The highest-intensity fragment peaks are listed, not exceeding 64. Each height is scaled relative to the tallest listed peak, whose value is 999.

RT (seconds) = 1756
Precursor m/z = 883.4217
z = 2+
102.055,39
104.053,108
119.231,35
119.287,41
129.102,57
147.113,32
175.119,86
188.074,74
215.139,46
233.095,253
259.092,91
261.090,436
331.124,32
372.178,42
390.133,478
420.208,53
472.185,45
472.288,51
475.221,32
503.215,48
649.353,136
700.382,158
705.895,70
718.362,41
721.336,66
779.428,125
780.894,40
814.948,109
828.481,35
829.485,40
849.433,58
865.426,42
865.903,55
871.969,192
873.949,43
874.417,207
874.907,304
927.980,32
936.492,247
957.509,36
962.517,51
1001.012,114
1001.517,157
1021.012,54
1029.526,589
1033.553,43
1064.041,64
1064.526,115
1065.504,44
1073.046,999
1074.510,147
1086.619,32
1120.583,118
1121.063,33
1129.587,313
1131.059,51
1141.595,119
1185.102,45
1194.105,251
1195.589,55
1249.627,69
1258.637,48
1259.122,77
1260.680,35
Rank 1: QSDWESALKTAESGEK
Estimated probability: 90%
Other possibilities: none in contention
Formula: C74H116N20O30; Precursor error: +6.9 ppm; Protein: Thioredoxin domain-containing protein (Amuc_1635, B2UM11); Taxon: Akkermansia muciniphila
Assigned peaks: 102.055 -> imm(E), 129.102 -> y1-H2O, 147.113 -> y1, 331.124 -> b3, 420.208 -> y4, 718.362 -> y13++, 721.336 -> y7, 849.433 -> y8, 874.417 -> parent-H2O++, 874.907 -> parent-NH3++, 962.517 -> y9, 1033.553 -> y10, 1120.583 -> y11, 1249.627 -> y12
Likely interfering peptide: MEELSGEENAFIRPSPSGGSLGGVAR, 3+, precursor 883.10. Ions: 175.119 -> y1, 261.090 -> b2, 390.133 -> b3, 503.215 -> b4, 957.509 -> y11, 1141.595 -> y13

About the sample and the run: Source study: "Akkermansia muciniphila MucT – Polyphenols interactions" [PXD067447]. organism=Akkermansia muciniphila ATCC BAA-835. Recorded for this sample: strain: MucT (ATCC BAA-835); material: cells; medium: basal medium; treatment: vehicle control; time: 12 h. Proteins were proteolysed with trypsin. How were the spectra acquired? On Orbitrap Exploris 480, using HCD.